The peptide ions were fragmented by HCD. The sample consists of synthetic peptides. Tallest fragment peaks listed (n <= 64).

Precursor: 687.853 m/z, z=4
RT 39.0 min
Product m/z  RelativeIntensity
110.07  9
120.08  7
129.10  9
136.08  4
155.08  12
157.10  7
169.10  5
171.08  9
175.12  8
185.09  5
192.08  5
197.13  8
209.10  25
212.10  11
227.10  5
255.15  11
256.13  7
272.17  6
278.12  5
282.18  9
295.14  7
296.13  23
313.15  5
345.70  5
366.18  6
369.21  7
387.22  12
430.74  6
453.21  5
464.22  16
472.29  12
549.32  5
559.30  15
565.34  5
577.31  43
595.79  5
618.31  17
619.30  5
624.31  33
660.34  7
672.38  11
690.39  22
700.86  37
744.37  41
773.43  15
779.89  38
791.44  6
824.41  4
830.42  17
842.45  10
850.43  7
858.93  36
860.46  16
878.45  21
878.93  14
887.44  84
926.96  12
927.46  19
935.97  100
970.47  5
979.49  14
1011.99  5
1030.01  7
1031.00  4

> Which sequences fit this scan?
{"AHSPALLTSPGGTASPLC(cam)WRSESLPR": "high, 99%"}

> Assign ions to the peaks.
110.07 imm(H), 155.08 int PG, 157.10 int SP-CO, 169.10 int PA, 175.12 y1, 185.09 int SP, 209.10 b2, 212.10 int PGG, 255.15 y2-NH3, 256.13 int SPA, 272.17 y2, 278.12 b3-H2O, 282.18 int PAL, 296.13 b3, 313.15 int PGGT, 345.70 b7++, 369.21 int SPAL, 387.22 b8-H2O++, 430.74 b9-H2O++, 464.22 b5, 472.29 y4, 549.32 a6, 559.30 b6-H2O, 577.31 b6, 595.79 y9++, 624.31 y17+++, 672.38 b7-H2O, 690.39 b7, 700.86 y11++, 744.37 y12++, 773.43 b8-H2O, 779.89 y13++, 791.44 b8, 830.42 y14++, 858.93 y15++, 860.46 b9-H2O, 887.44 y16++, 926.96 y17-H2O++, 927.46 y17-H2O++ M+1, 935.97 y17++, 970.47 y18-H2O++, 979.49 y18++, 1030.01 y19++

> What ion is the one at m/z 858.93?
mz=858.93; ion=y15++; description=the last 15 residues (GTASPLCWRSESLPR), charge 2+

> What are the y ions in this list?
y1, y2, y4, y9, y11, y12, y13, y14, y15, y16, y17, y18 and y19.

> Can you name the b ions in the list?
b2, b3, b5, b6, b7 and b8.